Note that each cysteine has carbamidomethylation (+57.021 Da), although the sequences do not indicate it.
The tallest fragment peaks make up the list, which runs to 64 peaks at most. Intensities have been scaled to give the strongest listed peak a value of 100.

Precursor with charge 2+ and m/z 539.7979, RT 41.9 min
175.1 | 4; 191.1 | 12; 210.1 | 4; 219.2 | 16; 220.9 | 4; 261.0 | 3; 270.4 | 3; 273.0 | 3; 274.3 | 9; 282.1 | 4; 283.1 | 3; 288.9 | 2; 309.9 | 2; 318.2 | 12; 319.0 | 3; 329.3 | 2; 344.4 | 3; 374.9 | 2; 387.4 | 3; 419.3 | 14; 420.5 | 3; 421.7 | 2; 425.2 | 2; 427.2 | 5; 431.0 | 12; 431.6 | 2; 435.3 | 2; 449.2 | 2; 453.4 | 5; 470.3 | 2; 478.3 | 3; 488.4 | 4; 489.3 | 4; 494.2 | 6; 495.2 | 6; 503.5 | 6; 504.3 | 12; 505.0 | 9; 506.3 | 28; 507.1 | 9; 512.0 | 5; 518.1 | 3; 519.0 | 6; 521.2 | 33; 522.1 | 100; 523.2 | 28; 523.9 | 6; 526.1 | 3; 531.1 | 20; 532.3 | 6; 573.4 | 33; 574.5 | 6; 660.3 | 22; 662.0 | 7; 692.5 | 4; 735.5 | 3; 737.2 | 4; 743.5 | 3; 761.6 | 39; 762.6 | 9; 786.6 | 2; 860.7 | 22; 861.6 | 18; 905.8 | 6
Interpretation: AFVTSGELVR
How sure: 0.99
Other candidates: n/a
Modified residues: none; Formula: C48H79N13O15; Precursor mass error: -0.6 ppm; Neutral mass: 1077.581 Da; Stretches of unproven order: G6-E7
Annotated peaks:
175.1 | 4 = y1; 191.1 | 12 = a2; 210.1 | 4 = ?; 219.2 | 16 = b2; 220.9 | 4 = ?; 261.0 | 3 = ?; 270.4 | 3 = ?; 273.0 | 3 = ?; 274.3 | 9 = y2; 282.1 | 4 = ?; 283.1 | 3 = ?; 288.9 | 2 = ?; 309.9 | 2 = ?; 318.2 | 12 = b3; 319.0 | 3 = ?; 329.3 | 2 = ?; 344.4 | 3 = ?; 374.9 | 2 = ?; 387.4 | 3 = y3; 419.3 | 14 = b4; 420.5 | 3 = b4 13C; 421.7 | 2 = ?; 425.2 | 2 = ?; 427.2 | 5 = ?; 431.0 | 12 = y8^2+; 431.6 | 2 = ?; 435.3 | 2 = ?; 449.2 | 2 = ?; 453.4 | 5 = ?; 470.3 | 2 = ?; 478.3 | 3 = a5; 488.4 | 4 = b5-H2O; 489.3 | 4 = ?; 494.2 | 6 = ?; 495.2 | 6 = ?; 503.5 | 6 = ?; 504.3 | 12 = y9^2+; 505.0 | 9 = ?; 506.3 | 28 = b5; 507.1 | 9 = b5 13C; 512.0 | 5 = ?; 518.1 | 3 = ?; 519.0 | 6 = ?; 521.2 | 33 = ?; 522.1 | 100 = ?; 523.2 | 28 = ?; 523.9 | 6 = ?; 526.1 | 3 = ?; 531.1 | 20 = parent-H2O^2+; 532.3 | 6 = ?; 573.4 | 33 = y5; 574.5 | 6 = y5 13C; 660.3 | 22 = y6; 662.0 | 7 = ?; 692.5 | 4 = b7; 735.5 | 3 = ?; 737.2 | 4 = ?; 743.5 | 3 = y7-H2O; 761.6 | 39 = y7; 762.6 | 9 = y7 13C; 786.6 | 2 = ?; 860.7 | 22 = y8; 861.6 | 18 = ?; 905.8 | 6 = ?

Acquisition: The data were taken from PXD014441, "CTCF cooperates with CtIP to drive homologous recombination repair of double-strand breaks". The sample was sourced from Homo sapiens. Conditions of this sample: strain: HEK293T; material: cells; genotype: transient expression of SFB-tagged CTCF; treatment: untreated; dose: 0 Gy; extract: SFB tandem affinity pull-down (streptavidin, S-protein), in-gel trypsin digest. Digestion: trypsin. MS instrument: Orbitrap Fusion Lumos | fragmentation: CID. Expect fragment mass errors of up to 0.5 m/z.